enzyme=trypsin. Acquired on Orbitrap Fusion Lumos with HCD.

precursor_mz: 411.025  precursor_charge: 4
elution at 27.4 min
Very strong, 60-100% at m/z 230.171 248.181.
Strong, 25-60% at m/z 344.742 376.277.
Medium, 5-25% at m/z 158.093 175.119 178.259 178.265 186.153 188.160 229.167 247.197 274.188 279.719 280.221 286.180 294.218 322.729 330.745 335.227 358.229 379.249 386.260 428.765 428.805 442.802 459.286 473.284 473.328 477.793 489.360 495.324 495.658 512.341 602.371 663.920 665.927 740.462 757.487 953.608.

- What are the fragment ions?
  175.119 = y1 +R | 757.487 = y5 | 379.249 = y5++ | 953.608 = y7 +PV | 294.218 = b1++ +(tmt)-K(tmt) | 344.742 = b2++ +T | 442.802 = b4++ +PV | 158.093 = y1-NH3 | 740.462 = y5-NH3 | 512.341 = internal PGK(tmt) | 230.171 = whole tag

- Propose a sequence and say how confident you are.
  (tmt)-K(tmt)TPVPGK(tmt)AR - good

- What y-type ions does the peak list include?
  y1, y5 and y7.

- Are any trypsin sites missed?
  2 missed, following K1 and K7.